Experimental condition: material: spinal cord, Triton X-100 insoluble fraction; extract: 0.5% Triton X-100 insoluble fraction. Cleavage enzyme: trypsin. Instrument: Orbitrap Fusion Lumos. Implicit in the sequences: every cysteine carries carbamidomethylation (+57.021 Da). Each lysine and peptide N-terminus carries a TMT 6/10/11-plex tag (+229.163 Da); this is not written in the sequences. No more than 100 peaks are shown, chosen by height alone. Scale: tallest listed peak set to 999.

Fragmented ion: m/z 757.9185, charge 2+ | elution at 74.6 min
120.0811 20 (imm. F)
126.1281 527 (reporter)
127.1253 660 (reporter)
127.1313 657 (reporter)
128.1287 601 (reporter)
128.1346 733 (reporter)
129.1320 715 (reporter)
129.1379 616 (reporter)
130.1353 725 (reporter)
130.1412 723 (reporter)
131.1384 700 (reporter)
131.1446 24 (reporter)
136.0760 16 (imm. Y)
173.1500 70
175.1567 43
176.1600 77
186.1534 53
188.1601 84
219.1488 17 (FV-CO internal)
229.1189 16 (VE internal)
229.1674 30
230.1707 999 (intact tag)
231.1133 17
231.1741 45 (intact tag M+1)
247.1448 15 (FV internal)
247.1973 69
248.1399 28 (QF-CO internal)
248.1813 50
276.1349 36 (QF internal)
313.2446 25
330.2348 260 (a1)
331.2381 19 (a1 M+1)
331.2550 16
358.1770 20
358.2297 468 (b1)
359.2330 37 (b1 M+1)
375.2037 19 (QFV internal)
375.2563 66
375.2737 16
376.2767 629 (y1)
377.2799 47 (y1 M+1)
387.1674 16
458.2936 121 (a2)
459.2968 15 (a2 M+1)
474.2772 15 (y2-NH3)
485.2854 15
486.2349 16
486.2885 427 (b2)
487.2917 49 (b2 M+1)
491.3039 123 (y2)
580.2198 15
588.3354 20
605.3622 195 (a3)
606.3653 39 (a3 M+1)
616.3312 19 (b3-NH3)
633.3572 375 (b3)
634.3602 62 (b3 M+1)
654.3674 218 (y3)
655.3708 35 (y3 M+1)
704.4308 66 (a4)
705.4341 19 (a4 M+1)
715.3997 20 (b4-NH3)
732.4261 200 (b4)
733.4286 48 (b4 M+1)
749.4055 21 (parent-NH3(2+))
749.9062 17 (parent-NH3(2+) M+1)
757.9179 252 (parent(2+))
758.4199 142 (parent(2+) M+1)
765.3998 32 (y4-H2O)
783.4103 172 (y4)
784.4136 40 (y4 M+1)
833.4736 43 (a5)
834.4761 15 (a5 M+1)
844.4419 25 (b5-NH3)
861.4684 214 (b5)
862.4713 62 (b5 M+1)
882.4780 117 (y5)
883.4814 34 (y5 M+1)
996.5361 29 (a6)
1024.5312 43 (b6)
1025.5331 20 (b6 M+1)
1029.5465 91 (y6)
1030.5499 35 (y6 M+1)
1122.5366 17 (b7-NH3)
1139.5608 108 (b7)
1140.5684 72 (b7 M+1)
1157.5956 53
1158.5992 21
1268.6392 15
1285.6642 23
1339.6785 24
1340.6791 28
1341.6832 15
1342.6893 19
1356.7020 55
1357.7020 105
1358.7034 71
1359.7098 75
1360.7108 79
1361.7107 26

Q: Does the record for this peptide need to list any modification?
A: Nope.

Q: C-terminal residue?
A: Lysine, i.e. K.

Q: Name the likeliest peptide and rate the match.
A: QQFVEYDK (prob. 99%)

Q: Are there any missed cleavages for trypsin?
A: No, none.

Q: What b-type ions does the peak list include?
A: b1, b2, b3, b4, b5, b6 and b7.

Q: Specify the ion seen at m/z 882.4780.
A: The m/z 882.4780 peak is y5, meaning the last 5 residues (VEYDK), charge 1+.